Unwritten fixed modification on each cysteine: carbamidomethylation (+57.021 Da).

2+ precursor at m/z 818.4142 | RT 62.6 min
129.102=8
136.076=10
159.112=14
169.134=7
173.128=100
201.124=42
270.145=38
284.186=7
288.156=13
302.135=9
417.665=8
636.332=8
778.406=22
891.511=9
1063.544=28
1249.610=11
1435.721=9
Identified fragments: 636.332 -> y5+, 778.406 -> y7+ +AA, 891.511 -> y8+ +I, 1063.544 -> y10+ +GD, 1249.610 -> y12+ +DA, 1435.721 -> y14+ +SV, 201.124 -> b2+ +TV, 288.156 -> b3+ +S, 129.102 -> y1-H2O+, 270.145 -> b3-H2O+, 173.128 -> a2+, 302.135 -> internal SVD
Rank 1: TVSVDAGDIAAFNDLK
ID confidence: 90%
Chemical formula: C71H114N18O26
Calculated mass: 1634.8152 Da
Share of listed intensity explained: 86%
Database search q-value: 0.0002
Precursor neutral mass: 1634.814 Da

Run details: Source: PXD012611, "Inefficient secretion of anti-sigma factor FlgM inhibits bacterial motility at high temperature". The sample is from Escherichia coli. Experimental condition: run type: fraction series; material: cells; pool: peptides of all growth temperatures (37°C and 42°C); extract: high pH reversed-phase peptide fraction. The proteins underwent trypsin digestion. MS instrument: Q Exactive.